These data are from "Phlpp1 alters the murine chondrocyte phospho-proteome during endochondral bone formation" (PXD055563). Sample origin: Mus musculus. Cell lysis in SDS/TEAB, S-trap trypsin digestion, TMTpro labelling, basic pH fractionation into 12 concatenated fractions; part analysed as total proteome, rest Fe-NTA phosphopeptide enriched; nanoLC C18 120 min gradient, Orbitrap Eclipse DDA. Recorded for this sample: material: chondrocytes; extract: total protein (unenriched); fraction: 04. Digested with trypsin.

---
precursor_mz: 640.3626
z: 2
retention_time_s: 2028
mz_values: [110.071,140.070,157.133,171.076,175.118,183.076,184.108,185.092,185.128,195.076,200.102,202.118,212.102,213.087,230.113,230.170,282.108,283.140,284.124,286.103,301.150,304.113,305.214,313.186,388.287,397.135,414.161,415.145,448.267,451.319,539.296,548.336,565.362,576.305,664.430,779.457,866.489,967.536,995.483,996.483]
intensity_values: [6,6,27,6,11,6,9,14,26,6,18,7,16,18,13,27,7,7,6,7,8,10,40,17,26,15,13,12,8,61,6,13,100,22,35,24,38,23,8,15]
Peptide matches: {"LAQTSDVNK(tmtpro)": "confident"}
Modifications: a TMTpro tag on K9
Bonds covered: 7 of 8
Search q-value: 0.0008
Species: Mus musculus
Measured neutral mass: 1278.711 Da
Peak identities: y1 at 451.319, y2 at 565.362, y3 at 664.430, y4 at 779.457, y5 at 866.489, y6 at 967.536, b2 at 185.128, b3 at 313.186, y2-NH3 at 548.336, y7-H2O++ at 539.296, a2 at 157.133, int AQ at 200.102, int QT-CO at 202.118, int QT-H2O at 212.102, int QT at 230.113, int AQT-H2O at 283.140, int TSD-H2O at 286.103, int AQT at 301.150, int TSD at 304.113, cleaved tag at 305.214